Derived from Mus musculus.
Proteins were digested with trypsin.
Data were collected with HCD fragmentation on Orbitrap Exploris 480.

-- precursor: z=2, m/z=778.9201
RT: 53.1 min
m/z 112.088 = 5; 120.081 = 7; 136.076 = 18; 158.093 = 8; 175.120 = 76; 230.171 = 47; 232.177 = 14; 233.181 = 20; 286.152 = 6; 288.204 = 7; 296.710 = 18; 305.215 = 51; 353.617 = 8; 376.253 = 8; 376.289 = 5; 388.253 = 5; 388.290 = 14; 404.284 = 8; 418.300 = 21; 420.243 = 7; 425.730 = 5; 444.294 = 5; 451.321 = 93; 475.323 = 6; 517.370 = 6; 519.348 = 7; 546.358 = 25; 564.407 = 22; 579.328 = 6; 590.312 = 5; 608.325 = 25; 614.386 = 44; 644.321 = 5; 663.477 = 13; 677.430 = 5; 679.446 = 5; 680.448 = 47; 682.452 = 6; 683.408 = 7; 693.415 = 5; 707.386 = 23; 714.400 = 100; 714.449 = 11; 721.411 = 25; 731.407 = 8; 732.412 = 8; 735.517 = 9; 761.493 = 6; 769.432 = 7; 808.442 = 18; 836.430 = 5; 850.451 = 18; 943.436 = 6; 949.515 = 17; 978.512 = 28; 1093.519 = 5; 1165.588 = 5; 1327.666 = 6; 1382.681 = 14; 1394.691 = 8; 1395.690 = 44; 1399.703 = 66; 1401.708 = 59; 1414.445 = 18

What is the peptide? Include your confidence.
[+304.2071]-SSELEQYLQR - 99%

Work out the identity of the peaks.
175.120 (y1), 305.215 (whole tag), 978.512 (b6), 608.325 (b3), 721.411 (b4), 707.386 (y5), 136.076 (Y immonium), 850.451 (b5), 949.515 (y7), 158.093 (y1-NH3), 579.328 (y4), 286.152 (y2-NH3), 1165.588 (y9), 836.430 (y6), 693.415 (a4), 590.312 (b3-H2O), 112.088 (R-NH3 immonium)

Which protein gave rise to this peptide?
Switch-associated protein 70 (Swap70, Q6A028), residues 409 to 418.

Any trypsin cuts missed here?
Missed sites: 0.

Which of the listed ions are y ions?
y1, y4, y5, y6, y7 and y9.